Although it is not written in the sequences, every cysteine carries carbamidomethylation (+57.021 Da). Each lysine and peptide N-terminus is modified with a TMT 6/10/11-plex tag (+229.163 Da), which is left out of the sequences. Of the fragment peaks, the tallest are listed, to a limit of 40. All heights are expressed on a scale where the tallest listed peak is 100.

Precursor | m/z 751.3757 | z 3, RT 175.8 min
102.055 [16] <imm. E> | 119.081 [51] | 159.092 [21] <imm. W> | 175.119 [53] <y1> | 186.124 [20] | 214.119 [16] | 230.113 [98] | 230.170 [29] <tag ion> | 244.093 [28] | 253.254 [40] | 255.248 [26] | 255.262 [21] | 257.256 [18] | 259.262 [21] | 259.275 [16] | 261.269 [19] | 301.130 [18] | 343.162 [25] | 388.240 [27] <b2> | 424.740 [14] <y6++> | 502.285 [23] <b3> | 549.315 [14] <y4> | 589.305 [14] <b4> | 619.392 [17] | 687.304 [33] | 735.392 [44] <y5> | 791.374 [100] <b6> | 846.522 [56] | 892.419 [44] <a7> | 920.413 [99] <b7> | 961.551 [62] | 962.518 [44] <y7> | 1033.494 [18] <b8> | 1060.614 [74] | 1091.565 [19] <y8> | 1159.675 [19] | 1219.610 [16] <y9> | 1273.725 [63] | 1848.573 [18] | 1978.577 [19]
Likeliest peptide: SANSSDEIQENIWNFLR 0.99
Chemical formula: C95[13C]4H151N26[15N]O33
Error: -0.9 ppm
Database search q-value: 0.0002
Order not shown by the fragments: S1-A2, S5-D6, N14-L16

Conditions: Sample from Mytilus galloprovincialis. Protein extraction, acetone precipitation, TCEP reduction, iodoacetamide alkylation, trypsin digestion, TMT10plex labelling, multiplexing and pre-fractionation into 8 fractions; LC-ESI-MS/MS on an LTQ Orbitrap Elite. Recorded for this sample: material: oocytes; multiplexed conditions: seawater control, DMSO 1.5 M, ethylene glycol 1.5 M, each cryoprotectant with flash freezing or monitored slow freezing; fraction: 5. The digest was prepared with trypsin. MS used: LTQ Orbitrap Elite.